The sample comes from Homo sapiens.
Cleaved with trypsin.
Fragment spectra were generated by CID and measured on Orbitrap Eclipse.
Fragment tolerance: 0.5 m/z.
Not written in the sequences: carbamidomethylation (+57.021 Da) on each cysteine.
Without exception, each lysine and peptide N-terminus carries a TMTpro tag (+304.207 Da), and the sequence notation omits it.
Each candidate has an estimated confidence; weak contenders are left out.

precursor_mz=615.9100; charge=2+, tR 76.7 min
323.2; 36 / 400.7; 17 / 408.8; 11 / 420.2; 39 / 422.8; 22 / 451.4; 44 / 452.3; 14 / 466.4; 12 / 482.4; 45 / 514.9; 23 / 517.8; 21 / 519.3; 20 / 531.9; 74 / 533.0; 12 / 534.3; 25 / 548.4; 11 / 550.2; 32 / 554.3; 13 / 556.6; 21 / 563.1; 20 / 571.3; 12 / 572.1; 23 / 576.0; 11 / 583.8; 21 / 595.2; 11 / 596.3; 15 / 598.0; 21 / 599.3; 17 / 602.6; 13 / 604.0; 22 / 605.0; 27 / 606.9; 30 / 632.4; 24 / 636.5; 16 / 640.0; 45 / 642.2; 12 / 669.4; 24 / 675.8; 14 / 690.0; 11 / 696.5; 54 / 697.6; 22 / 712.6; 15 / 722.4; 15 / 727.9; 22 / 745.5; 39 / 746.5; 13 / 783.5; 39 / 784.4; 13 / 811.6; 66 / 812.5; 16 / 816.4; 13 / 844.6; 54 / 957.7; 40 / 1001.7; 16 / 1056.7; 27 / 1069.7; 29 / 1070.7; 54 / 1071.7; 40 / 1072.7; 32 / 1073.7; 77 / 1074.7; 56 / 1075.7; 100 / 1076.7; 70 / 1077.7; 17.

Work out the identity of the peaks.
b1 = 420.2, b2 = 519.3, y5 = 599.3, precursor-H2O²⁺ = 606.9, b3 = 632.4, y6 = 712.6, b4 = 745.5, b4 iso1 = 746.5, y7 = 811.6, y7 iso1 = 812.5, b5 = 844.6, b6 = 957.7, b7 = 1056.7

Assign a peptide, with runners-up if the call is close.
- DVLIVLVR [99%]

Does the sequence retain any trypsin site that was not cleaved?
Missed sites: 0.

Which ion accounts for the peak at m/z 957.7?
The peak at m/z 957.7 is assigned to b6, which represents the first 6 residues (DVLIVL), charge 1+.

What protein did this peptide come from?
Protein kinase C beta type (PRKCB, P05771), residues 171 to 178.

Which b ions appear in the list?
b1, b2, b3, b4, b5, b6 and b7.